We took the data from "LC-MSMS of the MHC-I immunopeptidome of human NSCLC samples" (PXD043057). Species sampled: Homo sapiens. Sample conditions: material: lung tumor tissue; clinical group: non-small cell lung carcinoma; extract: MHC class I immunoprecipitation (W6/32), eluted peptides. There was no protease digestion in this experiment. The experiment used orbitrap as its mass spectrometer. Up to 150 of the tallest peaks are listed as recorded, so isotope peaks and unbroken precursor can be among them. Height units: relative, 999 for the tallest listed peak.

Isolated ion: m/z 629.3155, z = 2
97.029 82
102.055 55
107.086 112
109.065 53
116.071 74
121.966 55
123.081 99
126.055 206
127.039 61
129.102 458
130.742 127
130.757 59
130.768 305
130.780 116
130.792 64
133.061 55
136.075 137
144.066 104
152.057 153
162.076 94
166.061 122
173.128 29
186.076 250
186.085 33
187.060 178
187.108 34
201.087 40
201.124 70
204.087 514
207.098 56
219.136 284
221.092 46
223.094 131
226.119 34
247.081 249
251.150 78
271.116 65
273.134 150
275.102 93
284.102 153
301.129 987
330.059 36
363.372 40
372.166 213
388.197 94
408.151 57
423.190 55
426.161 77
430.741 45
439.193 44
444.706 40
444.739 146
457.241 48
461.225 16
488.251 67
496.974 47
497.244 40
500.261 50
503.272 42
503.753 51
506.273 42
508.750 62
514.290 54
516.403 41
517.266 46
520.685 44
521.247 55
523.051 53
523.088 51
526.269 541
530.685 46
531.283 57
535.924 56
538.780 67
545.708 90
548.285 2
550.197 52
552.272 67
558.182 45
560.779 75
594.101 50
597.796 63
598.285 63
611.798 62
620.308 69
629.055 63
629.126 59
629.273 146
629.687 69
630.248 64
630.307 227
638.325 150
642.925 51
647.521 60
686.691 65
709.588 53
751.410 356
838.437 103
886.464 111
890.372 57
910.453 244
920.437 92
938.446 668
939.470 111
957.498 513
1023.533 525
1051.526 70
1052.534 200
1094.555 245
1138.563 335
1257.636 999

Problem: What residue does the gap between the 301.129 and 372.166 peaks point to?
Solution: Observed 71.037, residue mass 71.037, matched to alanine (A).

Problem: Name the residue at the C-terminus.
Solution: Threonine (T).

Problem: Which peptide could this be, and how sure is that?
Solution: YHAKATEHLST (confidence 0.99)

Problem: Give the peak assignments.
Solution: 102.06 y1-18, 136.08 imm. Y, 207.10 y2, 273.13 a2, 301.13 b2, 372.17 b3, 439.19 internal ATEH, 457.24 y4, 500.26 b4, 517.27 b9-18(2+), 526.27 b9(2+), 538.78 y10-18(2+), 560.78 b10-18(2+), 620.31 prec-18(2+), 886.46 y8, 910.45 a8, 920.44 b8-18, 938.45 b8, 957.50 y9, 1023.53 a9, 1051.53 b9, 1094.56 y10, 1138.56 b10

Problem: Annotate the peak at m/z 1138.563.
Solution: Ion b10 is the peak at m/z 1138.563: the first 10 residues (YHAKATEHLS), charge 1+.

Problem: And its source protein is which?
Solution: Apolipoprotein A-I (APOA1, P02647), residues 216 to 226.

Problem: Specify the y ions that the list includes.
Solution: y2, y4, y8, y9 and y10.

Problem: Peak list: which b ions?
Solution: b2, b3, b4, b8, b9 and b10.